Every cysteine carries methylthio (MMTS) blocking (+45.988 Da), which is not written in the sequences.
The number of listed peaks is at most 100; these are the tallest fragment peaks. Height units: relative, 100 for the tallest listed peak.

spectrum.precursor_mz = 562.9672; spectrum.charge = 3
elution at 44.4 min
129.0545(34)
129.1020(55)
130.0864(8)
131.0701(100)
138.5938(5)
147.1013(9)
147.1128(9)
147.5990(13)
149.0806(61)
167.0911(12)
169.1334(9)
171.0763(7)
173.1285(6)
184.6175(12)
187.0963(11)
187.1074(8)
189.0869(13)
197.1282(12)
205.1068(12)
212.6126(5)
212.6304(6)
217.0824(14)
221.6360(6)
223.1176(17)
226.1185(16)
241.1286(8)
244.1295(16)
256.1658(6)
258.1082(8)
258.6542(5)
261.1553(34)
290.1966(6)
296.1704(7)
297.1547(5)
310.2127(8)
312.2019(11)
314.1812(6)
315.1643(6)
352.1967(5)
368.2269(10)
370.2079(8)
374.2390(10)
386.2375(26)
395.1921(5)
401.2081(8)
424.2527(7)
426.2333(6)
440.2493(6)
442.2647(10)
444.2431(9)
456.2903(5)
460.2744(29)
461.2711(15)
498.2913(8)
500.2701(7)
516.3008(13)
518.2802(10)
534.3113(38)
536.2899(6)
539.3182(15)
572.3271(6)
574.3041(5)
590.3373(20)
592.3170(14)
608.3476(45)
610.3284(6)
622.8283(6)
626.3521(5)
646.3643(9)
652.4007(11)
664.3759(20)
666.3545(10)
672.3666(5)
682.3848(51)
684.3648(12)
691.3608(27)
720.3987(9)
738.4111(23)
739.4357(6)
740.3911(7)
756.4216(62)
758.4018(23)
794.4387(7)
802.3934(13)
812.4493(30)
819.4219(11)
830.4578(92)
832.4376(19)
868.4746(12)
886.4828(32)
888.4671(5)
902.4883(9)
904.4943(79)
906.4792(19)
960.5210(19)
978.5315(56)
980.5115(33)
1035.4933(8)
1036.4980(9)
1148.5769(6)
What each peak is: y1 = 147.11; y2 = 261.16; y3 = 374.24; y4 = 461.27; y6 = 691.36; y7 = 819.42; y9 = 1035.49; y10 = 1148.58; b4 = 440.25; b5 = 539.32; b6 = 652.40; b7 = 739.44; b8 = 868.47; y1-H2O = 129.10; y1-NH3 = 130.09; y2-NH3 = 244.13; y4-NH3 = 444.24; y7-NH3 = 802.39; y7-H2O++ = 401.21; b9-H2O = 978.53; a2 = 187.11; y9 M+1 = 1036.50
Peptide: VDKPVISEQETSINK (99%)
Molecular formula: C72H123N19O27
Theoretical neutral mass: 1685.8836 Da
Matched intensity: 21%
Bond coverage: 10 of 14
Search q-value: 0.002
Observed mass: 1685.880 Da

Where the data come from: The biological source of the sample is Marchantia polymorpha. The proteins were cleaved with trypsin. MS2 spectra: HCD, acquired on Orbitrap Exploris 480.